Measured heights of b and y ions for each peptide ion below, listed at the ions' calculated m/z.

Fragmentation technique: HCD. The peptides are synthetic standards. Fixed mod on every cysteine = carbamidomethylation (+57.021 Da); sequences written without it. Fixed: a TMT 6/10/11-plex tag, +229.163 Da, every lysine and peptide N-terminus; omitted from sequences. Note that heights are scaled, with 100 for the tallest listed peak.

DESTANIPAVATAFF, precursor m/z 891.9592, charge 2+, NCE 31
166.0863 3% = y1 | 313.1547 11% = y2 | 345.1971 1% = b1 | 474.2397 1% = b2 | 556.2766 4% = y5 |
662.3195 3% = b4 | 733.3566 6% = b5 | 823.4349 3% = y8 | 847.3995 43% = b6 | 960.4836 100% = b7 |
1128.5735 13% = b9 | 1227.6418 5% = b10 | 1298.6790 3% = b11

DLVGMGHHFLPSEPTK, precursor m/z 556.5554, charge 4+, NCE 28
239.1653 2% = y2++ | 287.6917 100% = y3++ | 376.2757 18% = y1 | 408.5446 2% = b9+++ | 444.2554 4% = y6++ |
446.2393 5% = b10+++ | 458.2812 2% = b2 | 470.2496 2% = b7++ | 477.3234 24% = y2 | 478.5902 1% = b11+++ |
507.6009 3% = b12+++ | 538.7791 18% = b8++ | 550.6151 3% = b13+++ | 574.3762 41% = y3 | 612.3133 30% = b9++ |
614.3711 1% = b4 | 668.8553 57% = b10++ | 717.3817 1% = b11++ | 760.8977 6% = b12++ | 802.4330 2% = b6 |
825.4190 17% = b13++ | 939.4919 3% = b7

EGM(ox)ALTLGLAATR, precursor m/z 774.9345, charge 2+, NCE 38
175.1190 100% = y1 | 276.1666 14% = y2 | 347.2037 14% = y3 | 359.2128 92% = b1 | 416.2343 41% = b2 |
418.2408 17% = y4 | 531.3250 7% = y5 | 563.2697 12% = b3 | 588.3464 30% = y6 | 634.3068 13% = b4 |
701.4304 44% = y7 | 747.3909 21% = b5 | 802.4781 38% = y8 | 848.4385 12% = b6 | 915.5622 32% = y9 |
961.5226 4% = b7 | 986.5993 50% = y10 | 1018.5441 18% = b8 | 1131.6282 4% = b9 | 1190.6561 3% = y12

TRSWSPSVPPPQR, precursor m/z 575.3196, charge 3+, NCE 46
175.1190 81% = y1 | 200.6188 4% = y3++ | 244.1631 19% = b2++ | 249.1452 22% = y4++ | 287.6791 10% = b3++ |
297.6715 6% = y5++ | 303.1775 7% = y2 | 331.2179 10% = b1 | 380.7188 5% = b4++ | 400.2303 57% = y3 |
424.2348 18% = b5++ | 439.2481 4% = y8++ | 472.7612 7% = b6++ | 487.3190 7% = b2 | 497.2831 93% = y4 |
516.2772 65% = b7++ | 565.8114 22% = b8++ | 574.3510 5% = b3 | 594.3358 100% = y5 | 614.3378 5% = b9++ |
693.4042 6% = y6 | 760.4304 5% = b4 | 775.4199 2% = b12++ | 780.4363 9% = y7 | 847.4623 9% = b5 |
877.4890 13% = y8 | 944.5151 3% = b6 | 964.5211 4% = y9 | 1031.5471 17% = b7 | 1150.6003 1% = y10

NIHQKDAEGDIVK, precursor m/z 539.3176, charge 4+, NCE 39
297.6817 8% = b3++ | 344.2131 59% = b1 | 360.5624 11% = b5+++ | 361.7110 10% = b4++ | 376.2757 100% = y1 |
398.9047 52% = b6+++ | 422.5837 6% = b7+++ | 457.2972 63% = b2 | 465.5979 5% = b8+++ | 475.3441 72% = y2 |
484.6051 4% = b9+++ | 522.9474 12% = b10+++ | 540.3399 3% = b5++ | 588.4282 12% = y3 | 594.3561 22% = b3 |
597.8534 17% = b6++ | 633.3719 2% = b7++ | 697.8932 5% = b8++ | 703.4551 4% = y4 | 722.4147 8% = b4 |
726.4040 3% = b9++ | 760.4766 8% = y5 | 783.9175 24% = b10++

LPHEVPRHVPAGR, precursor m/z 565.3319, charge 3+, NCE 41
175.1190 100% = y1 | 232.1404 8% = y2 | 289.1866 31% = b3++ | 303.1775 3% = y3 | 318.6824 4% = y6++ |
343.2543 56% = b1 | 353.7079 32% = b4++ | 400.2303 47% = y4 | 440.3070 13% = b2 | 445.2594 15% = y8++ |
494.7936 34% = y9++ | 499.2987 17% = y5 | 529.8190 19% = b7++ | 559.3149 12% = y10++ | 577.3660 17% = b3 |
598.3485 18% = b8++ | 627.8444 8% = y11++ | 636.3576 31% = y6 | 647.8827 11% = b9++ | 676.3707 82% = y12++ |
706.4086 22% = b4 | 760.4384 8% = b12++ | 805.4769 12% = b5

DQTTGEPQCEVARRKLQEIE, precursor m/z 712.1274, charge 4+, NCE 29
345.1971 22% = b1 | 662.3649 100% = y14+++ | 675.3511 11% = b4 | 732.3726 22% = b5 | 834.4375 22% = y19+++ |
861.4152 33% = b6 | 993.0436 22% = y14++

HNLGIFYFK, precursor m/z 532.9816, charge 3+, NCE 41
184.1182 3% = b1++ | 241.1397 33% = b2++ | 297.6817 17% = b3++ | 326.1924 50% = b4++ | 367.2291 36% = b1 |
376.2757 70% = y1 | 382.7345 1% = b5++ | 481.2720 49% = b2 | 523.3442 83% = y2 | 594.3561 23% = b3 |
651.3776 100% = b4 | 686.4075 37% = y3 | 764.4617 25% = b5 | 833.4759 16% = y4 | 911.5300 6% = b6 |
1003.5814 2% = y6

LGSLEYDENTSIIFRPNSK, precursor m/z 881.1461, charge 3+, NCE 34
343.2543 34% = b1 | 376.2757 14% = y1 | 400.2757 12% = b2 | 463.3078 12% = y2 | 487.3078 17% = b3 |
545.8322 6% = y7++ | 600.3918 17% = b4 | 674.4034 65% = y4 | 729.4344 40% = b5 | 753.4355 20% = y11++ |
817.9568 72% = y12++ | 875.4703 100% = y13++ | 892.4977 14% = b6 | 957.0020 24% = y14++ | 977.5730 9% = y6 |
984.5174 14% = b15++ | 1007.5247 38% = b7 | 1021.5233 22% = y15++ | 1090.6571 10% = y7 | 1121.5813 8% = y17++ |
1136.5673 17% = b8 | 1150.0920 45% = y18++ | 1438.6899 9% = b11

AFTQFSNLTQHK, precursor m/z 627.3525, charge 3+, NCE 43
257.1710 24% = y2++ | 301.2073 24% = b1 | 376.2757 100% = y1 | 448.2757 25% = b2 | 513.3347 53% = y2 |
549.3234 32% = b3 | 641.3932 15% = y3 | 677.3820 78% = b4 | 742.4409 19% = y4 | 824.4504 22% = b5 |
911.4824 12% = b6 | 1025.5254 18% = b7